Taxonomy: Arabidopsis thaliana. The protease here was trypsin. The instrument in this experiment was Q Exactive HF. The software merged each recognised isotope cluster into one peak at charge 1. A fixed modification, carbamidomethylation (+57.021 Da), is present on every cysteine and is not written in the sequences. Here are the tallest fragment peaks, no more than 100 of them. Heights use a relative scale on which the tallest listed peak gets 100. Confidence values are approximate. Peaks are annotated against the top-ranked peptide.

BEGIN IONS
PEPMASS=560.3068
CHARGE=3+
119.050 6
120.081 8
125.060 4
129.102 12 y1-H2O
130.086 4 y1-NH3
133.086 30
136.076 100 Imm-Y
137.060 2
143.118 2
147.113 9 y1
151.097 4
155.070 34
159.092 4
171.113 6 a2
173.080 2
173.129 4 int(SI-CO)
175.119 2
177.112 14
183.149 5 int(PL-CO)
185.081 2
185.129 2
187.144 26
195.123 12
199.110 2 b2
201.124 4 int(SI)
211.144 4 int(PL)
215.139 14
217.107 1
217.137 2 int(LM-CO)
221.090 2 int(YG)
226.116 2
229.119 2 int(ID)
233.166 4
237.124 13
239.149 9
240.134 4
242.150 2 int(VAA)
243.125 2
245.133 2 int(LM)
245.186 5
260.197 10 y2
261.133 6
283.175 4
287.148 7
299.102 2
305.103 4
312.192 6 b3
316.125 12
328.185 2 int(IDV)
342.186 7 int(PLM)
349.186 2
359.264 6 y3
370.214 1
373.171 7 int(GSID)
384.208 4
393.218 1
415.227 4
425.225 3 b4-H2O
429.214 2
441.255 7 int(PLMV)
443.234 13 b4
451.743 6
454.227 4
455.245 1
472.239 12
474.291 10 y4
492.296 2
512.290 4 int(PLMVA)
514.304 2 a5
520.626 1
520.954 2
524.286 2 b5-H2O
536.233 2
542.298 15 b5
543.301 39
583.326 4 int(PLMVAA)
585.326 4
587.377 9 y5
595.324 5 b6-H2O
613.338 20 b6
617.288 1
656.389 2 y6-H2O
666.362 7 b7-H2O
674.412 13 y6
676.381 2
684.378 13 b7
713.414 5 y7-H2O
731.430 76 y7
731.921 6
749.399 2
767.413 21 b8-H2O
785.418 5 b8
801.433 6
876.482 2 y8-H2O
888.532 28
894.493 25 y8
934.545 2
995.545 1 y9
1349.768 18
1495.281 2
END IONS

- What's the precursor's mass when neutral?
  1677.899 Da, obtained as 3 × (m/z − 1.00728).

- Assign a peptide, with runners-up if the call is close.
  TPLMVAATYGSIDVIK (very high)